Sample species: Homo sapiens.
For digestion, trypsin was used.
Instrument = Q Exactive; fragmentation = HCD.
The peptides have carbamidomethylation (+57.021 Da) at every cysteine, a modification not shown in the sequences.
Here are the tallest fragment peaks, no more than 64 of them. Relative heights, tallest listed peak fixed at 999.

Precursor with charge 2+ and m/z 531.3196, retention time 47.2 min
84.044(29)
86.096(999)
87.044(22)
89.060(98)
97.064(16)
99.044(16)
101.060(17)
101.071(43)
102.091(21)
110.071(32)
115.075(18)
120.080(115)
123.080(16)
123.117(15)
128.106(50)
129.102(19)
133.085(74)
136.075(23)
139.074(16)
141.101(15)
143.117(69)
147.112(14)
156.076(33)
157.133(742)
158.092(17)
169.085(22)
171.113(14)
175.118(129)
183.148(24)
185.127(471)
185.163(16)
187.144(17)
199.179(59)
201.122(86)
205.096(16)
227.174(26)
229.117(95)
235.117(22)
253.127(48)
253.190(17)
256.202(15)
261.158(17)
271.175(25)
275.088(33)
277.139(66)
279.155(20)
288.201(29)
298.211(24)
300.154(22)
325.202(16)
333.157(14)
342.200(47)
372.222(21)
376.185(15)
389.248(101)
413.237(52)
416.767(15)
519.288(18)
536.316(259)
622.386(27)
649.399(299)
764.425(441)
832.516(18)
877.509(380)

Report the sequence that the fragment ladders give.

The neutral mass calculated from the precursor m/z 531.3196 and charge 2+ is 1060.625 Da.

Reading from the C-terminal end, the y series starts at water plus a proton (19.018):
y1 175.118: +156.100 = R
y2 288.201: +113.083 = L/I
y3 389.248: +101.047 = T
y4 536.316: +147.068 = F
y5 649.399: +113.083 = L/I
y6 764.425: +115.026 = D
y7 877.509: +113.084 = L/I
Intact peptide (MH+) less the final y ion: 184.12 = possibly A + L/I (order not shown)

b series, N-terminal residue first, counted from a proton (1.007):
b2 185.127: +184.120 = possibly A + L/I (order not shown)
b3 298.211: +113.084 = L/I
b4 413.237: +115.026 = D

The steps fix <184.120>LDLFTLR, where a mass stands for residues that they leave open. I and L are not distinguished.

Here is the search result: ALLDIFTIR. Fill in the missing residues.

184.120 Da is AL, whose residues add up to 184.121.
Its calculated mass is 1060.628 Da, and the precursor gives 1060.625.

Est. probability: 99%
Peak assignments: 86.10 (imm L/I); 120.08 (imm F); 157.13 (a2); 158.09 (y1-NH3); 175.12 (y1); 185.13 (b2); 199.18 (internal LL-CO); 201.12 (internal LD-CO); 227.17 (internal LL); 229.12 (internal LD); 261.16 (internal IF); 271.18 (y2-NH3); 288.20 (y2); 298.21 (b3); 325.20 (y5 2+); 342.20 (internal LLD); 372.22 (y3-NH3); 376.19 (internal DIF); 389.25 (y3); 413.24 (b4); 519.29 (y4-NH3); 536.32 (y4); 649.40 (y5); 764.43 (y6); 877.51 (y7)